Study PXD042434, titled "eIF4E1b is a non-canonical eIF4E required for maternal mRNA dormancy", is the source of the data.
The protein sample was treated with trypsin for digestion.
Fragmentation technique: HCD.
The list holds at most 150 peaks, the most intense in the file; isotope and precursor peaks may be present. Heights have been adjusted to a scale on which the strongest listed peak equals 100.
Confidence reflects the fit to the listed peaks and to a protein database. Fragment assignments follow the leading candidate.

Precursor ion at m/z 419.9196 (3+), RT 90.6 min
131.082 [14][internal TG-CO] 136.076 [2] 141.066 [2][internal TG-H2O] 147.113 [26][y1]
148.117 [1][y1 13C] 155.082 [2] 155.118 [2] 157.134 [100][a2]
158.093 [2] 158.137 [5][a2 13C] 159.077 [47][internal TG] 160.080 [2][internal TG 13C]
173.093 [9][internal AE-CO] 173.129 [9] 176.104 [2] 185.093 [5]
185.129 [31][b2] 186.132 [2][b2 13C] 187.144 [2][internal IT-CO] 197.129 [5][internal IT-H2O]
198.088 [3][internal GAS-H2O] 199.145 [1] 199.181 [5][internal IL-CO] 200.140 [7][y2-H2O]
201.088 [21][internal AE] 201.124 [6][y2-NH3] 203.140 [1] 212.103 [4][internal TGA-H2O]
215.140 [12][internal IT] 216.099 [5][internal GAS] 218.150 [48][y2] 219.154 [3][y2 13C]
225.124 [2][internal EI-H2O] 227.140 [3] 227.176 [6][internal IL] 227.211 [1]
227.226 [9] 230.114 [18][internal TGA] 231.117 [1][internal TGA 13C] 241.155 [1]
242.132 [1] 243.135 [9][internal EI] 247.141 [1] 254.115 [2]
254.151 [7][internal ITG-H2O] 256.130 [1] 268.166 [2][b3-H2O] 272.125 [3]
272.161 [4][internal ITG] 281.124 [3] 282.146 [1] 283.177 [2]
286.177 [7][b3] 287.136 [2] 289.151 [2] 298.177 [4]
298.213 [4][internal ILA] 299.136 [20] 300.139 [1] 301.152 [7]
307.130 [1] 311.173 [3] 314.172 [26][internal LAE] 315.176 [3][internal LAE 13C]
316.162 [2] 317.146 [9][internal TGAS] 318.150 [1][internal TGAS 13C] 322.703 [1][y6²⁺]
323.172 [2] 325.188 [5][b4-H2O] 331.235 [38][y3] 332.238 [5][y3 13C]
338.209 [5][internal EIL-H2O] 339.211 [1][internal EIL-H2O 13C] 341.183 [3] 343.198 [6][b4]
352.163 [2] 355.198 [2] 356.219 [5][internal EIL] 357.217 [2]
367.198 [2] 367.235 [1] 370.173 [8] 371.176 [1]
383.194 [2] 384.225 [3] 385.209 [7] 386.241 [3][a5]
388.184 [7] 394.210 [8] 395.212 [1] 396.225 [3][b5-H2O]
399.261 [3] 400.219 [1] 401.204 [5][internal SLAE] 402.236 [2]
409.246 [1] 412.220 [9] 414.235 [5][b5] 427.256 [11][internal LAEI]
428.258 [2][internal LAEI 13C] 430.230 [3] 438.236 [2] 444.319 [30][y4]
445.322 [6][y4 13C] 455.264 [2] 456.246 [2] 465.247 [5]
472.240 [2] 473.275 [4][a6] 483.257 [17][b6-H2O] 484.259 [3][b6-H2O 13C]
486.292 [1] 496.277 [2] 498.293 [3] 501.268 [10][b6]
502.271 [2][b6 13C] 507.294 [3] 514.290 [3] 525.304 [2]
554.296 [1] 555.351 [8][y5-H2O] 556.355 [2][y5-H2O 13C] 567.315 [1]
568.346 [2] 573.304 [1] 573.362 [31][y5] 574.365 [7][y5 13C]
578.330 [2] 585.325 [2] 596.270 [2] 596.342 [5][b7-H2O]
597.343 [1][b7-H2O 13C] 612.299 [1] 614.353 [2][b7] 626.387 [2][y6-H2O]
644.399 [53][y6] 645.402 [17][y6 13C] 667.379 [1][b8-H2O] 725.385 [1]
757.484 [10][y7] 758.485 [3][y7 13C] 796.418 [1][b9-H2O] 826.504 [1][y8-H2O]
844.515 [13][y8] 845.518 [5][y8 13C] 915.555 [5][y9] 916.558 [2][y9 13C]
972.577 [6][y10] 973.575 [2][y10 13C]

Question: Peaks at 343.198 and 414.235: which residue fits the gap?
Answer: The interval measures 71.037 and matches alanine (A), residue mass 71.037.

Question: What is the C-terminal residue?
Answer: K = lysine.

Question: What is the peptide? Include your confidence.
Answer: AITGASLAEILAK (prob. 99%)